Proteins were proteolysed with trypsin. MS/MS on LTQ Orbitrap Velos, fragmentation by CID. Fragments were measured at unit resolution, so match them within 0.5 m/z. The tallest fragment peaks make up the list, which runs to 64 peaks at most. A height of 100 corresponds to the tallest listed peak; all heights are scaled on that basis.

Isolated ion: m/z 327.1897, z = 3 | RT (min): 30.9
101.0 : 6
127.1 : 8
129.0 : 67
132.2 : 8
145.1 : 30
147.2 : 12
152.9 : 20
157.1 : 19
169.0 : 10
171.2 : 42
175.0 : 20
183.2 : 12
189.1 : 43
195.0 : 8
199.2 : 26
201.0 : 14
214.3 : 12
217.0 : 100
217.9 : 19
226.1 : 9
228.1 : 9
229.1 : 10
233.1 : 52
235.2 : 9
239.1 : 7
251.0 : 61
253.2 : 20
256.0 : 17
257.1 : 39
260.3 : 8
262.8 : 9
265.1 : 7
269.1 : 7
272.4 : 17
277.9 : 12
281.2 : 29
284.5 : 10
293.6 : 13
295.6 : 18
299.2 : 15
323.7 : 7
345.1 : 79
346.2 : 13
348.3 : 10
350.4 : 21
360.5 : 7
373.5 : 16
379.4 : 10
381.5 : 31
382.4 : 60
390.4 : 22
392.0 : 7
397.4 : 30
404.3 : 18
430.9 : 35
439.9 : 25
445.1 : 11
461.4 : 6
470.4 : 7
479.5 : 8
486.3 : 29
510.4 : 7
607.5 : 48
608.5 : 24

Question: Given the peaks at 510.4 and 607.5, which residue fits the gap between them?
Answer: gap=97.1; residue=proline (P); residue mass=97.1

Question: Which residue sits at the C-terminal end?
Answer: Lysine (K)

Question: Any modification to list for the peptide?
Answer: No reportable modification.

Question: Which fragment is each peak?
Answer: 147.2 [y1], 260.3 [y2], 397.4 [y3], 510.4 [y4], 256.0 [y4²⁺], 171.2 [y4³⁺], 607.5 [y5], 382.4 [y7²⁺], 439.9 [y8²⁺], 217.0 [b2], 470.4 [b5], 379.4 [y3-H2O], 189.1 [a2], 199.2 [b2-H2O or y3²⁺], 608.5 [y5 M+1]

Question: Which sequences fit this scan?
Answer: TDGVPIHLK
Posterior probability: 99%

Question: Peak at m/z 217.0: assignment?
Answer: Identity of m/z 217.0: b2 - the first 2 residues (TD), charge 1+.

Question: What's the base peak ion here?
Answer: The peak at m/z 217.0 comes from b2, that is, the first 2 residues (TD), charge 1+.

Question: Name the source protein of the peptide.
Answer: Cytochrome c oxidase subunit 7A2 like (A0A8D1LJJ6), residues 102 to 110; the same sequence is also encoded elsewhere (other genes: 2).

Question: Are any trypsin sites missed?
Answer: Missed cleavages: none.